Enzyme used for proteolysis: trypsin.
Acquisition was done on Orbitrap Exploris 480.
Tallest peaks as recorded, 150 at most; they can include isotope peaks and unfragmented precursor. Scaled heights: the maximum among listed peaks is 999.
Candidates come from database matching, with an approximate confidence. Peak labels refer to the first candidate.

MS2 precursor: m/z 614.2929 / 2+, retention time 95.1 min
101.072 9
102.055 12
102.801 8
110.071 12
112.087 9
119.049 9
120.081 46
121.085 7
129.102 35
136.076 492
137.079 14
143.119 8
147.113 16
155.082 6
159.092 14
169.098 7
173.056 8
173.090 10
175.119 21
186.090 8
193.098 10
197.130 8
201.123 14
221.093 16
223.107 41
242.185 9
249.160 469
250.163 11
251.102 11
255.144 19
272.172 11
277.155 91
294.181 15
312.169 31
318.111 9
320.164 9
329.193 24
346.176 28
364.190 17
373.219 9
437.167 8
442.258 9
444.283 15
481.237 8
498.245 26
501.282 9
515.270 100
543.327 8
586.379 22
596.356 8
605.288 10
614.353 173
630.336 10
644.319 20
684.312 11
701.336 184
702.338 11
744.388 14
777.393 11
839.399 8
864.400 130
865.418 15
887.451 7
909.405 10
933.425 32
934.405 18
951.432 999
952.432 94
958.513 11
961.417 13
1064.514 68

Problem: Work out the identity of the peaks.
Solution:
  102.055 immonium E
  112.087 immonium R-NH3
  136.076 immonium Y
  137.079 immonium Y M+1
  155.082 internal GP
  159.092 immonium W
  175.119 y1
  193.098 internal YG-CO
  201.123 internal IS
  221.093 internal YG
  223.107 internal SY-CO
  249.160 a2
  250.163 a2 M+1
  251.102 internal SY
  255.144 y2-NH3
  272.172 y2
  277.155 b2
  312.169 y3-NH3
  329.193 y3
  346.176 b3-H2O
  364.190 b3
  437.167 internal SYGE
  498.245 y4-NH3
  515.270 y4
  605.288 prec-H2O(2+)
  644.319 y5
  684.312 y6-NH3
  701.336 y6
  702.338 y6 M+1
  864.400 y7
  933.425 y8-H2O
  934.405 y8-NH3
  951.432 y8
  952.432 y8 M+1
  1064.514 y9

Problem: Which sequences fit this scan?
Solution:
#1 YISYGEWGPR: near certain, 99%

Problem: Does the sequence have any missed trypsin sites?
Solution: No, none.

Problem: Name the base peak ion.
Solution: The signal at m/z 951.432 corresponds to y8, namely the last 8 residues (SYGEWGPR), charge 1+.

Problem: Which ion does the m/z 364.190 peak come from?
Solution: The peak at m/z 364.190 comes from b3, that is, the first 3 residues (YIS), charge 1+.